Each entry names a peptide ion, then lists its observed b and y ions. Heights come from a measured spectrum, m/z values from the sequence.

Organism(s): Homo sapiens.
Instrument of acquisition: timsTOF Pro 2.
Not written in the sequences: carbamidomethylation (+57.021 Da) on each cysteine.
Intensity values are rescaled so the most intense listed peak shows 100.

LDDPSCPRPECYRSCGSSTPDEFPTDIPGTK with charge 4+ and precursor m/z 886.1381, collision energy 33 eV
344.145 56 b(3)
402.235 67 y(4)
414.727 72 y(8)++
488.261 100 y(9)++
515.319 41 y(5)
528.230 21 b(5)
552.782 70 y(10)++
630.346 36 y(6)
658.822 49 y(12)++
731.393 40 y(7)
828.446 100 y(8)
975.515 58 y(9)
1104.557 31 y(10)
1113.454 40 b(19)++
1219.494 30 b(21)++
1284.015 42 b(22)++
1316.637 46 y(12)
1357.549 27 b(23)++
1456.600 50 b(25)++

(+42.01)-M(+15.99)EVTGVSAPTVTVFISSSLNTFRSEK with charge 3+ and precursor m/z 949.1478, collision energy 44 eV
319.096 37 b(2)
418.164 31 b(3)
576.233 53 b(5)
666.357 25 y(5)
675.302 37 b(6)
762.334 38 b(7)
994.532 37 y(8)
1007.036 44 y(18)++
1042.555 76 y(19)++
1086.071 100 y(20)++
1135.605 74 y(21)++
1164.116 45 y(22)++
1214.640 84 y(23)++
1255.628 43 y(11)
1264.174 52 y(24)++
1328.695 28 y(25)++
1368.712 37 y(12)
1515.780 25 y(13)

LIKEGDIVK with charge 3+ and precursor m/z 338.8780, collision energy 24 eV
359.265 39 y(3)
394.729 100 y(7)++
451.271 81 y(8)++
474.292 48 y(4)
531.314 54 y(5)
656.361 48 b(6)
660.356 48 y(6)
788.451 54 y(7)

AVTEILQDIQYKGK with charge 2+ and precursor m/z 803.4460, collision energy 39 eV
272.160 38 b(3)
332.229 61 y(3)
401.203 37 b(4)
495.293 63 y(4)
514.287 100 b(5)
623.351 40 y(5)
627.371 39 b(6)
736.435 45 y(6)
755.430 45 b(7)
851.462 48 y(7)
870.457 52 b(8)
979.521 83 y(8)
983.541 34 b(9)
1092.605 37 y(9)
1111.599 85 b(10)
1205.689 24 y(10)
1334.731 15 y(11)
1435.779 24 y(12)
1459.779 18 b(13)

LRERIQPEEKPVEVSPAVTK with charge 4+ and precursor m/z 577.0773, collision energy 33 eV
347.229 33 y(3)
418.266 6 y(4)
511.791 65 b(8)++
513.795 67 y(10)++
515.319 65 y(5)
576.312 100 b(9)++
602.351 62 y(6)
640.359 63 b(10)++
688.886 39 b(11)++
701.419 6 y(7)
755.412 37 y(14)++
796.479 46 b(6)
802.941 70 b(13)++
830.462 83 y(8)
895.992 51 b(15)++
980.037 60 b(17)++
1029.571 36 b(18)++

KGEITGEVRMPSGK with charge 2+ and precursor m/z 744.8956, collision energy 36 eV
315.166 93 b(3)
428.250 100 b(4)
715.362 93 b(7)
774.429 41 y(7)
960.493 56 y(9)
1061.541 67 y(10)
1174.625 70 y(11)
1360.689 22 y(13)

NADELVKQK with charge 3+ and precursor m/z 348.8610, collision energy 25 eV
251.671 39 y(4)++
275.171 37 y(2)
308.213 67 y(5)++
403.266 47 y(3)
430.248 53 y(7)++
502.335 39 y(4)
615.419 100 y(5)
744.461 49 y(6)